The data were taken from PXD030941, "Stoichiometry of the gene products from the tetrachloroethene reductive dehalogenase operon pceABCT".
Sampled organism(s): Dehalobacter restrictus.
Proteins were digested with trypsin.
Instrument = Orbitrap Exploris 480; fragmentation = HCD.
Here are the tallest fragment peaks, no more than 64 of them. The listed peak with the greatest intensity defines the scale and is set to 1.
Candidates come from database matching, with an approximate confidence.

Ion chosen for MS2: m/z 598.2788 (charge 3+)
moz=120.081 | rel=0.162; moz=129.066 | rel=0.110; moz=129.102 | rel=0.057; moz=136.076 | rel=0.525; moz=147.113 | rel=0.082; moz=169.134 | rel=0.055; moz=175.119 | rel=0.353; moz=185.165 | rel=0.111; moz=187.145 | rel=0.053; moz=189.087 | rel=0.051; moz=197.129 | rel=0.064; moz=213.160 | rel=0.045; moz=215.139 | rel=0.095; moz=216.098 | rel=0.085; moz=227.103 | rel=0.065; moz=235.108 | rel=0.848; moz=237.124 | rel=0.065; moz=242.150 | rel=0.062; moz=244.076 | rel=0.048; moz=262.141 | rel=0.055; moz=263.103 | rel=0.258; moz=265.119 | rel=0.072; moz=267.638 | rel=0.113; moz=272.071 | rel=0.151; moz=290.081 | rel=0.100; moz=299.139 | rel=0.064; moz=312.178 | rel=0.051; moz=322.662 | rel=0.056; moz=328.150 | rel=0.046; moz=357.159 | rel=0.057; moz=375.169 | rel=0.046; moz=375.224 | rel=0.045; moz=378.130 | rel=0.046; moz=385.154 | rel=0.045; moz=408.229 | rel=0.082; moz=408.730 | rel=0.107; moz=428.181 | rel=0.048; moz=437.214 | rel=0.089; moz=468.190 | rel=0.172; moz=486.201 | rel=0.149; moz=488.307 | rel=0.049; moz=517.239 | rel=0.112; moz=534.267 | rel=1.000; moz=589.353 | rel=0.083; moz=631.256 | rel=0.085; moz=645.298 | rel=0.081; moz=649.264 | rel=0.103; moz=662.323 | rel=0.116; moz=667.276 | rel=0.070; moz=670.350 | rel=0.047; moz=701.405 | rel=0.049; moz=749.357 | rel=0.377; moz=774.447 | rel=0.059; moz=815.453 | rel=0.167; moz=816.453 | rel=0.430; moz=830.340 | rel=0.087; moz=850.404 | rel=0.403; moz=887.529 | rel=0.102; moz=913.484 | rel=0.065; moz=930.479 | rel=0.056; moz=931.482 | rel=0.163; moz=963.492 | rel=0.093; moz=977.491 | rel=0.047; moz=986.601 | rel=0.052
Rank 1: EC(cam)LTYYLTSQPFDR, 99%
PTMs: carbamidomethylation on C2
Chemical formula: C80H117N19O26S
Mass error: +0.4 ppm
Bonds covered: 9 of 13
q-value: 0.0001
Annotated peaks:
imm F 120.08
imm Y 136.08
y1 175.12
LT-CO internal 187.15
TS internal 189.09
LT-H2O internal 197.13
LT internal 215.14
SQ internal 216.10
TY-CO internal 237.12
TY internal 265.12
y4^2 267.64
b2-H2O 272.07
b2 290.08
y5-H2O^2 322.66
a3 375.17
b3-H2O 385.15
TYY internal 428.18
y3 437.21
b4-H2O 486.20
y4-NH3 517.24
y4 534.27
y5-NH3 645.30
b5-H2O 649.26
y5 662.32
b5 667.28
y6 749.36
b6 830.34
y7 850.40
y8 963.49
Likely interfering peptide: DFDPETLLDK [z=2] - y1 147.11, y2 262.14, b2 263.10, y3 375.22, b3 378.13, y4 488.31, y5 589.35, y7 815.45, y8 930.48